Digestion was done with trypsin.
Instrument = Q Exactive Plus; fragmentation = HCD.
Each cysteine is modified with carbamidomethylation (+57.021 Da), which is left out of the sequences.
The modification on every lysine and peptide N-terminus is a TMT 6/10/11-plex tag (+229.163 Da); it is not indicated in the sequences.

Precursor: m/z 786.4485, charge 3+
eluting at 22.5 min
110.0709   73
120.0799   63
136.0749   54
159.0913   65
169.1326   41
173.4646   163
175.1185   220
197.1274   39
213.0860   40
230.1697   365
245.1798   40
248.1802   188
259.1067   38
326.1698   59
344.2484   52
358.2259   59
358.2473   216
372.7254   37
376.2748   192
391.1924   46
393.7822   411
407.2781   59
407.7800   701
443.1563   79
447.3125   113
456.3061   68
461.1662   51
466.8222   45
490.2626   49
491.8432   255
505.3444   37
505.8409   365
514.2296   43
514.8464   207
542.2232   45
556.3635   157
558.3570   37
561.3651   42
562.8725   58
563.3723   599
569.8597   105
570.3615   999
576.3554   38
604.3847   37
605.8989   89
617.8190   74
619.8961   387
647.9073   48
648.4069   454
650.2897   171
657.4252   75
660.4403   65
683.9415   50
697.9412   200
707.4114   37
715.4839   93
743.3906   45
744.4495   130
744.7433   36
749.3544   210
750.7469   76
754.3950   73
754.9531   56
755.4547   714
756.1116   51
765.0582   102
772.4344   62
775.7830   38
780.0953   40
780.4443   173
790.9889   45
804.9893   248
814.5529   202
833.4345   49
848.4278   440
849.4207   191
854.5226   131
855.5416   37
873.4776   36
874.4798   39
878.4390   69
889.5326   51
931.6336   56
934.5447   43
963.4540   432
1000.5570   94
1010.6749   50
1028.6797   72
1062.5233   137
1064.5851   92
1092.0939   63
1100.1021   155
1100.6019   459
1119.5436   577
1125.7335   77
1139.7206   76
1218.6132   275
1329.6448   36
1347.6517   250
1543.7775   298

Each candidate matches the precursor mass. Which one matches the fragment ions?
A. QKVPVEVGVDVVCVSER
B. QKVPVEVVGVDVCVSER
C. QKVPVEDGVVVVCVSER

Answer: A
Matches (b and y ions) = 30 for A, 27 for B and 25 for C.

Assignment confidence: confident, 99%
Fragment matches: 169.1326 [int VP-CO], 175.1185 [y1], 197.1274 [int VP], 230.1697 [tag ion], 326.1698 [int PVE], 358.2259 [b1], 358.2473 [b2^2], 391.1924 [y3], 407.7800 [b3^2], 456.3061 [b4^2], 490.2626 [y4], 505.8409 [b5^2], 570.3615 [b6^2], 619.8961 [b7^2], 648.4069 [b8^2], 650.2897 [y5], 697.9412 [b9^2], 715.4839 [b2], 749.3544 [y6], 755.4547 [b10^2], 780.4443 [precursor-H2O^3], 804.9893 [b11^2], 814.5529 [b3], 848.4278 [y7], 854.5226 [b12^2], 934.5447 [b13^2], 963.4540 [y8], 1000.5570 [y16^2], 1010.6749 [b5], 1062.5233 [y9], 1119.5436 [y10], 1139.7206 [b6], 1218.6132 [y11], 1329.6448 [y12-H2O], 1347.6517 [y12], 1543.7775 [y14]